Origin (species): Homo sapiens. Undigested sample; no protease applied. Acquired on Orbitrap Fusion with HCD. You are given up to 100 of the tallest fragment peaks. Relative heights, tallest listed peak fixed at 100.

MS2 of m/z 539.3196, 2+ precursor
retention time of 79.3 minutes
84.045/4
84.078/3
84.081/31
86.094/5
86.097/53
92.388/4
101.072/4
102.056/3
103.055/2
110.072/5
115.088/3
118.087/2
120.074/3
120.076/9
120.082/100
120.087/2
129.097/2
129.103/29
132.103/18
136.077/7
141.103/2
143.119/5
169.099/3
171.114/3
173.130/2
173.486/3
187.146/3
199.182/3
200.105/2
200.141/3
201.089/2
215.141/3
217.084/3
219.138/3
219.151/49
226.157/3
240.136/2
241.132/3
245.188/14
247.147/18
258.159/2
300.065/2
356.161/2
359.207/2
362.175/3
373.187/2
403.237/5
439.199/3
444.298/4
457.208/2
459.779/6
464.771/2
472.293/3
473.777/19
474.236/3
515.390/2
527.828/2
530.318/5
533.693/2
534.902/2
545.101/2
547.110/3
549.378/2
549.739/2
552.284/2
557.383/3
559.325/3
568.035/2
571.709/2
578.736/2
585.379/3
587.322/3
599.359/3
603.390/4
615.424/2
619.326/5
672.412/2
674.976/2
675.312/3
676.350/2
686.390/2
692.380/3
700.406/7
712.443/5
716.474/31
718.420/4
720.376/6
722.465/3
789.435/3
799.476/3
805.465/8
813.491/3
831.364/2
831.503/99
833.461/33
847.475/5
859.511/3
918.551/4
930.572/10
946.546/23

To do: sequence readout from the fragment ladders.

The neutral mass calculated from the precursor m/z 539.3196 and charge 2+ is 1076.625 Da.

y ions in order from the C-terminus, measured from water plus a proton (19.018):
y1 132.103: +113.085 = L/I
y2 245.188: +113.085 = L/I
y(n) 615.424: +370.236 = unidentified residues
y(n) 716.474: +101.050 = T
y(n) 831.503: +115.029 = D
y(n) 930.572: +99.069 = V
Subtracting the last y ion from MH+: 147.06 = F

In the b series, reading runs from the N-terminus and begins at a proton (1.007):
b2 247.147: +246.140 = perhaps F + V (order unknown)
b3 362.175: +115.028 = D
b5 619.326: +257.151 = perhaps E + K, or R + T (order unknown)
b6 720.376: +101.050 = T
b7 833.461: +113.085 = L/I
b8 946.546: +113.085 = L/I
Step from the final b ion to the whole peptide (MH+ - H2O): 113.08 = L/I

Across the two ladders, b 619.326 to the complement of y 615.424: 156.11 = R

Spectrum assigned to FVDTRTLLL (calc. 1076.623 Da). The masses do not tell L from I, so that choice is not read from the ladders.

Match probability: 0.99
Annotation: y(1) at 132.103; y(2) at 245.188; y(5) at 615.424; y(6) at 716.474; y(7) at 831.503; y(8) at 930.572; b(2) at 247.147; b(3) at 362.175; b(5) at 619.326; b(6) at 720.376; b(7) at 833.461; b(8) at 946.546; b(8)++ at 473.777; y(7)-H2O at 813.491; b(8)-H2O++ at 464.771; a(2) at 219.151; a(6) at 692.380; a(7) at 805.465; a(8) at 918.551; parent-H2O++ at 530.318; int. TL-CO at 187.146; int. TL at 215.141; int. DT at 217.084; int. TR at 258.159; int. TRT at 359.207; int. DTR at 373.187; int. TRTL at 472.293; int. DTRT at 474.236; L/I immonium at 86.097; F immonium at 120.082